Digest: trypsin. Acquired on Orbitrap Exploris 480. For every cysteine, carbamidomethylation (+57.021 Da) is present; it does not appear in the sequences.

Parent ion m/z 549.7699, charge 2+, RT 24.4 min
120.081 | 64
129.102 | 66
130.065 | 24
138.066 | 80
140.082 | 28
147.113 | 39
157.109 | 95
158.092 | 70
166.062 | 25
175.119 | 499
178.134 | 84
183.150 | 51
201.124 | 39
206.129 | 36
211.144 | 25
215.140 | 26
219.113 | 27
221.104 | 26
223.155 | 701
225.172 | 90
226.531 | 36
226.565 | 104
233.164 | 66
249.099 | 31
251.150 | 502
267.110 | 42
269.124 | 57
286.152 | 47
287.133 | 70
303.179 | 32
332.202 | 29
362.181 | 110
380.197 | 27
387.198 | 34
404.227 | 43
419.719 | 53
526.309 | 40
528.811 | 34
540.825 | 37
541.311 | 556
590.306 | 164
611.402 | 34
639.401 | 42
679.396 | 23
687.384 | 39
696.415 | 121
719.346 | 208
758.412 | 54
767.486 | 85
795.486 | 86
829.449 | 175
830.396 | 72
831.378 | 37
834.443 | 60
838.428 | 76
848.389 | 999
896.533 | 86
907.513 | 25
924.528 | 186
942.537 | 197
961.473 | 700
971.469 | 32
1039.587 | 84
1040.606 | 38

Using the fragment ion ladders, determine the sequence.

The precursor at m/z 549.7699, charge 2+, has a neutral mass of 1097.525 Da.

y ladder, read from the C-terminal end, beginning with water plus a proton (19.018):
y1 175.119: +156.101 = R
y2 303.179: +128.060 = Q
y3 404.227: +101.048 = T
y4 590.306: +186.079 = W
y5 719.346: +129.040 = E
y6 848.389: +129.043 = E
y7 961.473: +113.084 = L/I
Gap between the last y ion and the whole peptide (MH+): 137.06 = H

The spectrum matches HLEEWTQR, whose calculated mass is 1097.525 Da. The ladders do not distinguish L from I.

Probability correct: 99%
Interpreted peaks:
y_1-H2O: 157.109
y_1-NH3: 158.092
y_1: 175.119
a_2: 223.155
b_2: 251.150
y_2-NH3: 286.152
y_2: 303.179
b_3-H2O: 362.181
y_3-NH3: 387.198
y_3: 404.227
y_4: 590.306
y_5: 719.346
y_6: 848.389
y_7: 961.473
Probably mixed in: RIAAGGIGVER/2 at m/z 549.82, with b_6 526.309, b_8 696.415, y_8 758.412, b_9 795.486, y_9 829.449, b_10 924.528, y_10 942.537